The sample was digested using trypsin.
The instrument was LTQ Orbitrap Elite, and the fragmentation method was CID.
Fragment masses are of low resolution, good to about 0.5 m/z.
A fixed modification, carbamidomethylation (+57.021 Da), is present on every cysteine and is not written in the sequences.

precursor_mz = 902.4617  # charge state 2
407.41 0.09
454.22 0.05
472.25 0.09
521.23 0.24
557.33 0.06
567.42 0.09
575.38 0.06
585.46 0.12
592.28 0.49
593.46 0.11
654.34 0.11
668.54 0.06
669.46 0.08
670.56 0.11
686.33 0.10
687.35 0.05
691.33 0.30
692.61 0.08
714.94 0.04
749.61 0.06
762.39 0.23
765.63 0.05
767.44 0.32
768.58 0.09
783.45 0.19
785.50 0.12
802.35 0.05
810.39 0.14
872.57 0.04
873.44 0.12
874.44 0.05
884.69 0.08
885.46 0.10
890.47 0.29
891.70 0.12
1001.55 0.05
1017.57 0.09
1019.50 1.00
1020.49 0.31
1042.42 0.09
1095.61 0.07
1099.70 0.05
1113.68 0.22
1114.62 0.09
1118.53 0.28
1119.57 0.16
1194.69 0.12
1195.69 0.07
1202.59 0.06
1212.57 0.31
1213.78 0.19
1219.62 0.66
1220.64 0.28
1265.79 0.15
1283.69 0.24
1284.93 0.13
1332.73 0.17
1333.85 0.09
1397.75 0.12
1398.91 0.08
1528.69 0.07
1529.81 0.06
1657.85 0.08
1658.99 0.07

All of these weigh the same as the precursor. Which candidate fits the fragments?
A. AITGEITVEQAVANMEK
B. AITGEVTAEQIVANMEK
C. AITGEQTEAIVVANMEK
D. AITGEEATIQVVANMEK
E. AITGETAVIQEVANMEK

Answer: A
For the b and y ions, the match counts are 22 for A, 14 for B, 13 for C, 13 for D and 13 for E.

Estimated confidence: very high, 99%
Interpreted peaks: y4 at 521.23, y5 at 592.28, y6 at 691.33, y7 at 762.39, y8 at 890.47, y9 at 1019.50, y10 at 1118.53, y11 at 1219.62, y12 at 1332.73, y15++ at 810.39, b5 at 472.25, b6 at 585.46, b7 at 686.33, b8 at 785.50, b10 at 1042.42, b11 at 1113.68, b12 at 1212.57, b13 at 1283.69, b14 at 1397.75, b15 at 1528.69, b16 at 1657.85, y5-NH3 at 575.38, y8-H2O at 872.57, y8-NH3 at 873.44, y9-H2O at 1001.55, y11-NH3 at 1202.59, b5-H2O at 454.22, b6-H2O at 567.42, b7-H2O at 668.54, b8-H2O at 767.44, b11-H2O at 1095.61, b12-H2O at 1194.69, a6 at 557.33, y5 iso1 at 593.46, b7 iso1 at 687.35, b8-H2O iso1 at 768.58, y8-NH3 iso1 at 874.44, y9 iso1 at 1020.49, b11 iso1 at 1114.62, y10 iso1 at 1119.57, y11 iso1 at 1220.64, y12 iso1 at 1333.85, b14 iso1 at 1398.91, b15 iso1 at 1529.81, b16 iso1 at 1658.99